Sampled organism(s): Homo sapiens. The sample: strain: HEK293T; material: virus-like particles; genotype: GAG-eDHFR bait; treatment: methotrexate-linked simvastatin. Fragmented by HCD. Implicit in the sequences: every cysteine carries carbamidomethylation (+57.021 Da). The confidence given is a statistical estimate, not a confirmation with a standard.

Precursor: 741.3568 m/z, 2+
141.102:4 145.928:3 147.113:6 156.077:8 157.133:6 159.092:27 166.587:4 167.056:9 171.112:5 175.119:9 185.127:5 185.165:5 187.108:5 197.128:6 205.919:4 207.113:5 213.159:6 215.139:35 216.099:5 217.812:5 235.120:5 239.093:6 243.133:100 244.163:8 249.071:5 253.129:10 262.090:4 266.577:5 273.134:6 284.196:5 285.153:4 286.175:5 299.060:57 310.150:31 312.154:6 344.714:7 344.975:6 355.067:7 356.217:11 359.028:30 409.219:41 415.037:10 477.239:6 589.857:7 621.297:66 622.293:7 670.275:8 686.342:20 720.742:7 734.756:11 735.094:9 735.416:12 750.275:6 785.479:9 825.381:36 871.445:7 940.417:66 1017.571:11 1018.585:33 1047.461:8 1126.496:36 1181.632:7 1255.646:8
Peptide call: LEIWDGFPDVGPH, secure, 99%
Modified residues: none | Molecular formula: C70H96N16O20 | Monoisotopic mass: 1480.6987 Da | Precursor error: +0.2 ppm | From protein: Neuropilin-1 (NRP1, O14786) | Residues: 211-223 | Measured neutral mass: 1480.699 Da
Explained peaks:
ion	m/z
y1+	156.077
Imm-W	159.092
a2+	215.139
y2-H2O+	235.120
b2+	243.133
y2+	253.129
y3+	310.150
internal-PDV	312.154
b3+	356.217
y4+	409.219
y6+	621.297
y8+	825.381
y9+	940.417
y10+	1126.496